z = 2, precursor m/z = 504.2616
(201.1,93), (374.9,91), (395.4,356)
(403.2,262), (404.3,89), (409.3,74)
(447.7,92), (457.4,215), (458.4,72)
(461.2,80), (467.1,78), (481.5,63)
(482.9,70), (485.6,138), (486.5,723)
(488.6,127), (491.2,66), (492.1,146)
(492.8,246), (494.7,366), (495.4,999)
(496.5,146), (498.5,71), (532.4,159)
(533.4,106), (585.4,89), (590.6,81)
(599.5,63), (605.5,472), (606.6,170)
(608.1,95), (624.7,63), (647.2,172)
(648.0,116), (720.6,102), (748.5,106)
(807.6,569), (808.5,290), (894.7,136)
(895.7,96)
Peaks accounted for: y3 +SFR = 409.3, y5 +PV = 605.5, y6 +D = 720.6, y7 +S = 807.6, y8 +S = 894.7, b2 +LS = 201.1, b4 +SD = 403.2, b6 +PV = 599.5, y4-NH3 = 491.2, y7-H2O++ = 395.4, precursor-H2O++ = 495.4, b4 M+1 = 404.3, y5 M+1 = 606.6, y7 M+1 = 808.5, y8 M+1 = 895.7
Suggested sequence: LSSDPVSFR
Reliability: high
PTMs: none; Molecular formula: C44H70N12O15; Theoretical neutral mass: 1006.5084 Da; Share of listed intensity explained: 51%; Observed mass: 1006.509 Da

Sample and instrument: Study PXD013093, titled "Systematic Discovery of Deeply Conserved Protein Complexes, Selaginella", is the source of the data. Sample origin: Selaginella moellendorffii. Conditions of this sample: run type: fraction series; material: green tissue; extract: native protein extract, size exclusion chromatography; fraction: SEC fraction 04. Digestion enzyme: trypsin. Mass spectrometer used: Orbitrap Fusion Lumos. The fragment scans are low resolution (about ±0.5 m/z).